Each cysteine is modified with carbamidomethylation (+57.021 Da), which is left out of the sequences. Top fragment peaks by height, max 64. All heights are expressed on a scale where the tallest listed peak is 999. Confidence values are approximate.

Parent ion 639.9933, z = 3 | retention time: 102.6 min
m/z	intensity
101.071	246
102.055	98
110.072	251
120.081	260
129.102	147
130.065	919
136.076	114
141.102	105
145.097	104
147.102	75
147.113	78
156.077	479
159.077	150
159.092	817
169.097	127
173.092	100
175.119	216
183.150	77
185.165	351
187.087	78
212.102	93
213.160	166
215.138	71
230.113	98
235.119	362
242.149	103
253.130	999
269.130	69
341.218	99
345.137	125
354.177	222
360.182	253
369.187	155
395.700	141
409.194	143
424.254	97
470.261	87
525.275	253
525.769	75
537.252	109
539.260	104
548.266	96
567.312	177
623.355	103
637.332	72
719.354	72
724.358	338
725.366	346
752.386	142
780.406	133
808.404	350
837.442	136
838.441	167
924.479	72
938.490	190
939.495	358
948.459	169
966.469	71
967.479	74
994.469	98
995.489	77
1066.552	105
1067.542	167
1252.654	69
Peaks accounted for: 101.07 immonium Q | 110.07 immonium H | 156.08 y1 | 159.09 immonium W | 212.10 internal-TAG-H2O | 230.11 internal-TAG | 235.12 y2-H2O | 253.13 y2 | 269.13 b4++ | 345.14 internal-TAGD | 354.18 y3 | 360.18 b6-H2O++ | 369.19 b6++ | 395.70 b7-H2O++ | 409.19 b3 | 537.25 b4 | 539.26 b9-H2O++ | 548.27 b9++ | 719.35 b6-H2O | 752.39 y7 | 780.41 a7 | 808.40 b7 | 924.48 y9
Top hit: RHDQLSAWTAGDIITPH, probability 99%
PTMs: none
Chemical formula: C84H128N26O26
Calculated mass: 1916.9493 Da
Matched intensity: 45%
Cleavages seen: 10 of 16
Termini: one end was not made by the enzyme
Order not fixed by the main ion series: R1-D3, L5-S6, G11-I14

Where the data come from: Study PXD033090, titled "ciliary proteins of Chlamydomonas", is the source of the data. The sample under study is from Chlamydomonas reinhardtii. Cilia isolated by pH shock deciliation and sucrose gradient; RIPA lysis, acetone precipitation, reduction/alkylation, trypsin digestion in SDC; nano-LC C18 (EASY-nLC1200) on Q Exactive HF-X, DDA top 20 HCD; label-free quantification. The protease used was trypsin. The experiment used HCD for fragmentation.